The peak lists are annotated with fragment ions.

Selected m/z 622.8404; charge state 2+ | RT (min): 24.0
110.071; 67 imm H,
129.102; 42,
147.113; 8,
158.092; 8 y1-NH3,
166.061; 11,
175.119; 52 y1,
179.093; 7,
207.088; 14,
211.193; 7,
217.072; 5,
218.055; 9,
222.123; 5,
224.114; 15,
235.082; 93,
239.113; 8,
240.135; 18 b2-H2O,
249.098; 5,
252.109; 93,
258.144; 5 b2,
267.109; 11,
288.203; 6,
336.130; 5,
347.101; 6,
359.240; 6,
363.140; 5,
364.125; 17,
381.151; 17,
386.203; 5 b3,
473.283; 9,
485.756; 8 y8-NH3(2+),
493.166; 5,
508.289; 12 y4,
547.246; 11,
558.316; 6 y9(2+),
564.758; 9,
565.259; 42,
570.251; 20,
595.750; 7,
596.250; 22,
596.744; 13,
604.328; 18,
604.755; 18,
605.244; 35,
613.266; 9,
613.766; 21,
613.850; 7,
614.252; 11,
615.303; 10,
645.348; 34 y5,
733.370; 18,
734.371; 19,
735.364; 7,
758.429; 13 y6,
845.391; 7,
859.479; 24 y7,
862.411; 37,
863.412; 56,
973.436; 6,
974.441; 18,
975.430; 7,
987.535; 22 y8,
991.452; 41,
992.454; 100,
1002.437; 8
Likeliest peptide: EKQTIHSVFR
Match probability: 99%
Modifications: none
Elemental formula: C55H89N17O16
Precursor error: -0.9 ppm
Matched intensity: 22%
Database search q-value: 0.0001
Protein: ATP-binding cassette sub-family D member 3 (Abcd3, P55096)
Organism: Mus musculus
Probably co-isolated: NHEEEMNALR, charge 2, m/z 621.78; its peaks: 252.109 b2, 288.203 y2, 359.240 y3, 381.151 b3, 473.283 y4, 733.370 y6, 862.411 y7, 991.452 y8

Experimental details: Sample species: Mus musculus. Sample conditions: material: primary hepatocytes; genotype: overexpression of human CHCHD2 (adenovirus); extract: co-immunoprecipitation eluate. The peptides come from proteins digested with trypsin. The instrument was Q Exactive HF.